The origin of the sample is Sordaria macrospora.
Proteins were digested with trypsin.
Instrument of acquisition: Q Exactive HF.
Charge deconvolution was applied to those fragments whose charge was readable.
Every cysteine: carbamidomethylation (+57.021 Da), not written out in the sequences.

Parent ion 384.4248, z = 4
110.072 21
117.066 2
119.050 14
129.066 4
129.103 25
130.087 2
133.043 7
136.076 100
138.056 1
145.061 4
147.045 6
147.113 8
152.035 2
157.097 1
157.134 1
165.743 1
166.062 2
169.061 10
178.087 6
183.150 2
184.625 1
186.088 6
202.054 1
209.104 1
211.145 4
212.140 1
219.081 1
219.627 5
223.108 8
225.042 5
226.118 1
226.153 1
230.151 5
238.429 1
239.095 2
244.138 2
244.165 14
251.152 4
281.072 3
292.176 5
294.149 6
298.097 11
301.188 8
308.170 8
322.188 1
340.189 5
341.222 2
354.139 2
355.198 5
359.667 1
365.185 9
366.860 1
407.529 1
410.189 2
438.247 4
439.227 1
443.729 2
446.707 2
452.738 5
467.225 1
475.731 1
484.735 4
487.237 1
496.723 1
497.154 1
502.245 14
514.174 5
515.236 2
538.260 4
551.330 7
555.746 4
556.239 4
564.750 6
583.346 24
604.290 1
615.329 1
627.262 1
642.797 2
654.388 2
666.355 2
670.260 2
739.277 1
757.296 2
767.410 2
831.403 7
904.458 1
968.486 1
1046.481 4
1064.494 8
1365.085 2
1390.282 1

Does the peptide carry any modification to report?
Yes, modified as follows: oxidation on M12.

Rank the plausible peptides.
{"YSGVCHTDLHAM[Oxidation]K": "confident, 99%"}

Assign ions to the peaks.
147.113 y1; 294.149 y2; 365.185 y3; 502.245 y4; 615.329 y5; 308.170 y5++; 831.403 y7; 484.735 y8++; 564.750 y9++; 642.797 y11++; 129.103 y1-H2O; 130.087 y1-NH3; 230.151 y2-CH4SO; 301.188 y3-CH4SO; 438.247 y4-CH4SO; 551.330 y5-CH4SO; 666.355 y6-CH4SO; 767.410 y7-CH4SO; 452.738 y8-CH4SO++; 475.731 y8-H2O++; 1064.494 y9-CH4SO; 555.746 y9-H2O++; 556.239 y9-NH3++; 223.108 a2; 117.066 int SG-CO; 145.061 int SG; 157.097 int GV; 209.104 int HA; 219.081 int AM[Oxidation]; 251.152 int LH; 298.097 int CH; 322.188 int LHA; 354.139 int HTD; 467.225 int HTDL; 514.174 int CHTD; 110.072 immonium H; 133.043 immonium C(cam); 136.076 immonium Y

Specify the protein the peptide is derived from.
alcohol dehydrogenase (SMACR_02442, A0A8S8ZTK0), residues 43 to 55.

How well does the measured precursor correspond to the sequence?
With a calculated m/z of 384.4249, the error comes to -0.2 ppm.

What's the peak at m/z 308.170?
The ion y5++ gives the peak at m/z 308.170; it corresponds to the last 5 residues (LHAMK), charge 2+.

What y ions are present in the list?
y1, y2, y3, y4, y5, y7, y8, y9 and y11.